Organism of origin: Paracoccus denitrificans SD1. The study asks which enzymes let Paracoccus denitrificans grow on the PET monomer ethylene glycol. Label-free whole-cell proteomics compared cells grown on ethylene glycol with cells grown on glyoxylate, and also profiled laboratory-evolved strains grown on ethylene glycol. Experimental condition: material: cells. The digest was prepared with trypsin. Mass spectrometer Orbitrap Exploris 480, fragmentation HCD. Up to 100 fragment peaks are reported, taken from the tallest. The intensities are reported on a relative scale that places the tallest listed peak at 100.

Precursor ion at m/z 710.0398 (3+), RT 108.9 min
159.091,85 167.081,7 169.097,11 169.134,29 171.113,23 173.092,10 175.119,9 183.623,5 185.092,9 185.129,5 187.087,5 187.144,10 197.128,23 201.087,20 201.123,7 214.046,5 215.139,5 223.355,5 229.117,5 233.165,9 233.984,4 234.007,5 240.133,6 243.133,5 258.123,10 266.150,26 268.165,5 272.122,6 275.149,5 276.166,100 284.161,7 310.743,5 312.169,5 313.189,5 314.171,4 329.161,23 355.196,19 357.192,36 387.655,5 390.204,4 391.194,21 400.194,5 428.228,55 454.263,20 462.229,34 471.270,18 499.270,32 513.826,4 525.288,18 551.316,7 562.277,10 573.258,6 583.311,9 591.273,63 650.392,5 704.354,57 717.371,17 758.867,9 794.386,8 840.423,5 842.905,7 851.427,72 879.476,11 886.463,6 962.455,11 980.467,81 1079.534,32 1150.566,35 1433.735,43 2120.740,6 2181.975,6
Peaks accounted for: {"175.119": "y1", "276.166": "y2", "391.194": "y3", "462.229": "y4", "591.273": "y5", "704.354": "y6", "851.427": "y7", "980.467": "y8", "1079.534": "y9", "1150.566": "y10", "1433.735": "y13", "717.371": "y13++", "886.463": "y17++", "171.113": "b2", "357.192": "b3", "428.228": "b4", "499.270": "b5", "879.476": "b9", "573.258": "y5-H2O", "962.455": "y8-H2O", "471.270": "a5", "167.081": "internal-PS-H2O", "169.097": "internal-AP", "169.134": "internal-PV-CO", "173.092": "internal-EA-CO", "185.092": "internal-PS", "197.128": "internal-PV", "201.087": "internal-EA", "201.123": "internal-VE-CO", "215.139": "internal-LE-CO", "229.117": "internal-VE", "240.133": "internal-AAP", "243.133": "internal-LE", "258.123": "internal-WA", "266.150": "internal-VPS-H2O", "268.165": "internal-APV", "284.161": "internal-VPS", "314.171": "internal-LEA", "329.161": "internal-WAA", "355.196": "internal-PSVA", "390.204": "internal-EFL", "454.263": "internal-PSVAV", "551.316": "internal-PVPSVA", "583.311": "internal-PSVAVE", "159.091": "immonium W"}
ID: AVWAAPVPSVAVEFLEADTR (0.99)
PTMs: none
Calculated mass: 2127.1001 Da
Mass error: -1.2 ppm
Matched intensity: 87%
Bond coverage: 16 of 19
Organism: Paracoccus denitrificans
Measured neutral mass: 2127.098 Da
Stretches of unproven order: A1-V2, P6-V7, P8-S9